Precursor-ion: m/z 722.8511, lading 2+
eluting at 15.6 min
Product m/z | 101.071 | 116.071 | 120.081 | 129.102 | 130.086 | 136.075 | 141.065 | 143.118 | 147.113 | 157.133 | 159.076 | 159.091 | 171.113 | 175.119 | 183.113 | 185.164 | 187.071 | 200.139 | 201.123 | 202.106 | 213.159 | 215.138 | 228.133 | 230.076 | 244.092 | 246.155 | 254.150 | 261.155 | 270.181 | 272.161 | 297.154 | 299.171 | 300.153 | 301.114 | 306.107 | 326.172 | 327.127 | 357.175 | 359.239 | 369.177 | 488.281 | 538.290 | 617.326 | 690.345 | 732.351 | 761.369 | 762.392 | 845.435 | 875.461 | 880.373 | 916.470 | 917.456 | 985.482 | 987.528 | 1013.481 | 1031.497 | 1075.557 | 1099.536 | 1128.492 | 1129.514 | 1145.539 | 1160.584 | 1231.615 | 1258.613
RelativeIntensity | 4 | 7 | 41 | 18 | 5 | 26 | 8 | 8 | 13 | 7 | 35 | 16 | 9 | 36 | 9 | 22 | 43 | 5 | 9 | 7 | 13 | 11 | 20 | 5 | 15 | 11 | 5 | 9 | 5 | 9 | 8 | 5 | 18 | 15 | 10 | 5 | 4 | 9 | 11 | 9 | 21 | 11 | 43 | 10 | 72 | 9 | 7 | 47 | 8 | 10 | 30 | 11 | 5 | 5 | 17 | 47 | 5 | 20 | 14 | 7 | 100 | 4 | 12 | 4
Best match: DAINS[Formyl]ALDEELAR (probable, 90%)
Mods: formylation on S5
Formula: C59H97N17O25
Theoretical neutral mass: 1443.6842 Da
Precursor error: +2.4 ppm
Share of listed intensity explained: 57%
Cleavages seen: 11 of 12
From protein: Pyruvate dehydrogenase E1 component subunit beta, mitochondrial (pdhB, Q86HX0)
Position in protein: 33-45
Peaks accounted for:
| m/z | ion |
|---|---|
| 159.08 | a2 |
| 175.12 | y1 |
| 187.07 | b2 |
| 200.14 | int. IN-CO |
| 228.13 | int. IN |
| 230.08 | int. NS[Formyl] |
| 246.16 | y2 |
| 272.16 | a3 |
| 299.17 | int. AIN |
| 300.15 | b3 |
| 301.11 | int. NS[Formyl]A |
| 359.24 | y3 |
| 488.28 | y4 |
| 617.33 | y5 |
| 732.35 | y6 |
| 845.44 | y7 |
| 916.47 | y8 |
| 1013.48 | y9-H2O |
| 1031.50 | y9 |
| 1145.54 | y10 |
| 1258.61 | y11 |

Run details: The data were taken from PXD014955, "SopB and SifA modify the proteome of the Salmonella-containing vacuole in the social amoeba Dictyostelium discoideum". Species listed for the study: Dictyostelium discoideum and Salmonella enterica subsp. enterica serovar Typhimurium str. 14028S. The study asks how the Salmonella Typhimurium effectors SopB and SifA remodel the Salmonella-containing vacuole in the amoeba Dictyostelium discoideum. Fractions enriched in the vacuoles were isolated from amoebae infected with wild-type, sopB or sifA bacteria and analysed by gel-fractionated shotgun proteomics. Recorded for this sample: fraction: gel slice 7. Digestion: trypsin. Instrument and fragmentation method: Q Exactive, HCD.